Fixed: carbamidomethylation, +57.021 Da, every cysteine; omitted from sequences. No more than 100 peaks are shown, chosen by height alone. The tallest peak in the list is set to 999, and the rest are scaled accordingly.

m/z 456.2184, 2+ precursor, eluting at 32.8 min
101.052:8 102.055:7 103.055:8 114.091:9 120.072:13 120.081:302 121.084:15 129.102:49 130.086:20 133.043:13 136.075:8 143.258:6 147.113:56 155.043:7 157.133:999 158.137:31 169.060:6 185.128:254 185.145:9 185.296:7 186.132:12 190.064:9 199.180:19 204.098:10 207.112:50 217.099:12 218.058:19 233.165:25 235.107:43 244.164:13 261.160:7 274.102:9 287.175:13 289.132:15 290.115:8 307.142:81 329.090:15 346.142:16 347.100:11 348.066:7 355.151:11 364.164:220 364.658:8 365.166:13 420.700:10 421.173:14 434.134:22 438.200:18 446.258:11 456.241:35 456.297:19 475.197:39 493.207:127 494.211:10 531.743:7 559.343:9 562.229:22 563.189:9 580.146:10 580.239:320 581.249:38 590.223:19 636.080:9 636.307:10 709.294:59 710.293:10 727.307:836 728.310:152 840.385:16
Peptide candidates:
- AIFSEGCK | 0.99
Molecular formula: C39H62N10O13S; Calculated monoisotopic mass: 910.4219 Da; Mass error: +0.4 ppm; Bond coverage: 7 of 7; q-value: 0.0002
Ions assigned:
| m/z | ion |
|---|---|
| 157.133 | a2 |
| 727.307 | y6 |
| 580.239 | y5 |
| 120.081 | immonium F |
| 185.128 | b2 |
| 364.164 | y3 |
| 728.310 | y6 isotope |
| 493.207 | y4 |
| 307.142 | y2 |
| 709.294 | y6-18 |
| 147.113 | y1 |
| 207.112 | int FS-28 |
| 129.102 | y1-18 |
| 235.107 | int FS |
| 475.197 | y4-18 |
| 158.137 | a2 isotope |
| 233.165 | int IF-28 |
| 434.134 | int SEGC |
| 562.229 | y5-18 |
| 130.086 | y1-17 |
| 218.058 | int GC |
| 840.385 | y7 |
| 329.090 | int EGC-18 |
| 121.084 | immonium F isotope |
| 289.132 | y2-18 |
| 421.173 | int FSEG |
| 133.043 | immonium C(cam) |
| 365.166 | y3 isotope |
| 186.132 | b2 isotope |
| 217.099 | int FS-18 |
| 355.151 | y6-18(2+) |
| 347.100 | int EGC |
| 710.293 | y6-18 isotope |
| 420.700 | y7(2+) |
| 494.211 | y4 isotope |
| 190.064 | int GC-28 |
| 274.102 | int SEG |
| 290.115 | y2-17 |
| 102.055 | immonium E |
| 261.160 | int IF |

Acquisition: The origin of the sample is Marchantia polymorpha. Experimental condition: run type: fraction series; material: thallus with rhizoids; pooled conditions: Tak-1, Tak-2, Mpfer-1, Mpmri-1; extract: strong cation exchange fractionation; fraction: SCX fraction 6. The proteins were cleaved with trypsin. The spectra come from Q Exactive Plus, and fragmentation was by HCD.